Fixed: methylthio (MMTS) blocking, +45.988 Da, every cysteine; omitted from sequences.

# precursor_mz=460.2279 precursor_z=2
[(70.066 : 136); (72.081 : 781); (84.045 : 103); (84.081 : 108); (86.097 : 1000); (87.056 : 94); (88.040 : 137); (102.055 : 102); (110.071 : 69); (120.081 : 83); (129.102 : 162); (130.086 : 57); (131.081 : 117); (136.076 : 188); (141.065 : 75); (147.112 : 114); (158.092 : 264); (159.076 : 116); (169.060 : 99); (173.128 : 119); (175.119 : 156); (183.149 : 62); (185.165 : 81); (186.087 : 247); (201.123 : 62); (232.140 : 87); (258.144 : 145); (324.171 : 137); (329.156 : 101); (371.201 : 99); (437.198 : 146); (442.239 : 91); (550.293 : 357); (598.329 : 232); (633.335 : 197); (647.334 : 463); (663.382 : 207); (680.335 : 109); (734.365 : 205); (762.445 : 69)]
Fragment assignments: 175.12 = y1+ +R | 437.20 = y3+ +LC | 647.33 = y5+ +PI | 324.17 = y5++ | 734.37 = y6+ +S | 186.09 = b2+ +NA | 169.06 = b2-NH3+ | 87.06 = a1+ | 158.09 = a2+ | 131.08 = int. AS-CO | 141.07 = int. AS-H2O | 159.08 = int. AS | 70.07 = imm P | 86.10 = imm L/I
Interpretation: NASPILCR, probability 0.99
Formula: C37H66N12O11S2 | Calculated mass: 918.4415 Da | Mass error: -0.3 ppm | Protein: Protein OS-9 homolog (YOS9, Q99220) | Protein positions: 252-259 | Species: Saccharomyces cerevisiae

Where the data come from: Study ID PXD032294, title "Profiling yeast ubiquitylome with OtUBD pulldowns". The sample was prepared from Saccharomyces cerevisiae. Experimental condition: material: whole cell lysate, affinity pulldown eluate; medium: YPD; time: mid-exponential phase. The peptides come from proteins digested with trypsin. The experiment used Q Exactive as its mass spectrometer.